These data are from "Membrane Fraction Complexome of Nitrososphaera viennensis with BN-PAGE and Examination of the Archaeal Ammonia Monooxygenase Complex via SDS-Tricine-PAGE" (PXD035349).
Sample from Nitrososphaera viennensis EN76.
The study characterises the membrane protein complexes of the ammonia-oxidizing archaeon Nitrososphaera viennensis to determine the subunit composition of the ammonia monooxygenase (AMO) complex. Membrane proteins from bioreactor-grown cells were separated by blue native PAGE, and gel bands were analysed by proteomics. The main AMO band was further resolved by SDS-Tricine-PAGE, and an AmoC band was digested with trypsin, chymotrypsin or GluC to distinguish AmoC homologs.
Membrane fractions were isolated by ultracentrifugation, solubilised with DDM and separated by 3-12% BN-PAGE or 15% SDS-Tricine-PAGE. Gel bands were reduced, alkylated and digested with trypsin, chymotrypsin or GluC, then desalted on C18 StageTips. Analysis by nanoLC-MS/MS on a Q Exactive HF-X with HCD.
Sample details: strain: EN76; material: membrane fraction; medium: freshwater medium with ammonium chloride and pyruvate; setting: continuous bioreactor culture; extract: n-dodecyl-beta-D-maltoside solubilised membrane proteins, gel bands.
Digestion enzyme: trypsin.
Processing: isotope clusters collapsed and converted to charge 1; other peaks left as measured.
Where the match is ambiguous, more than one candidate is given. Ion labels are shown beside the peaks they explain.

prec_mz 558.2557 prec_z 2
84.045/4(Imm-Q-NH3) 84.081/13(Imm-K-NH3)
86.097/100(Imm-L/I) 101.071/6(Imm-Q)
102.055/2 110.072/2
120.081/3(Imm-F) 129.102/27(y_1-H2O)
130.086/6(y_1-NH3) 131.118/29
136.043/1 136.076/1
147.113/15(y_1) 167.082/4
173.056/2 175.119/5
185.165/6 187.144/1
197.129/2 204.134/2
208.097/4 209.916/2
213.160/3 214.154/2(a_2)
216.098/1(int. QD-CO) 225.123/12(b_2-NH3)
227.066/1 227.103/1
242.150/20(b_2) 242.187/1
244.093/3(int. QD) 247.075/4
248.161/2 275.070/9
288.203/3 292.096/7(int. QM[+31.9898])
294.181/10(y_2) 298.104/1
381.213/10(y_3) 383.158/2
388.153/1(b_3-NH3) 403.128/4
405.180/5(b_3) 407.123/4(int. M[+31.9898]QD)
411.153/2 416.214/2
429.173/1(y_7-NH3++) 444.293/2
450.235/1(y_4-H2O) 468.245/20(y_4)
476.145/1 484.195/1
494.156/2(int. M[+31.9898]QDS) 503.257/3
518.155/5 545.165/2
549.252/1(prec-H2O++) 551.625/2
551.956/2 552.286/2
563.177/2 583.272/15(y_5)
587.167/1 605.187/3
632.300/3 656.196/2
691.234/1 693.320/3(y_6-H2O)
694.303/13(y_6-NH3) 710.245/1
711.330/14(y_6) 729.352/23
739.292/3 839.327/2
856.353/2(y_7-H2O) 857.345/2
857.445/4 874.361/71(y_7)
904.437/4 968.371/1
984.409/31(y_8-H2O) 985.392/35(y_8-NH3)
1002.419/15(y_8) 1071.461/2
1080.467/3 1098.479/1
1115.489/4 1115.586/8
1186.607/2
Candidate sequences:
  LQM[+31.9898]QDSSFK 0.90
Molecular formula: C46H74N12O18S; Calculated mass: 1114.4965 Da; Error: +0.3 ppm; Matched intensity: 72%; Bonds covered: 8 of 8; Protein match: Uncharacterized protein (NVIE_021780, A0A060HLV5); Stretches of unproven order: none